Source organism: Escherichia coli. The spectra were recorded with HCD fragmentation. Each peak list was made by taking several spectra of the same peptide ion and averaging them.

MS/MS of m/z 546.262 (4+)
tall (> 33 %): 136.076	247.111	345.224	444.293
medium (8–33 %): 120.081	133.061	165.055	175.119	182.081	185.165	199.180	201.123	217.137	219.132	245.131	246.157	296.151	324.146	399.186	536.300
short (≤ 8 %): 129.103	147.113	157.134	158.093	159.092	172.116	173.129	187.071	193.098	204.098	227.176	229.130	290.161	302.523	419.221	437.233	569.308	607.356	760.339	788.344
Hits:
* HWLVLC[+57.0215]GHGNN[+0.9840]GGDGYVVAR | more likely than not
* HWLVLC[+57.0215]GHGN[+0.9840]NGGDGYVVAR | less likely
Too few site-determining ions to place the modification firmly.
Protein's organism: Escherichia coli
Identified fragments (top candidate): immonium Y at 136.076, y3 at 345.224, y4 at 444.293, y1 at 175.119, b2 at 324.146, a2 at 296.151, y2 at 246.157, b4 at 536.300, b15²⁺ at 788.344, b3 at 437.233, b3-H2O at 419.221, y5 at 607.356, immonium W at 159.092, y2-NH3 at 229.130, y1-NH3 at 158.093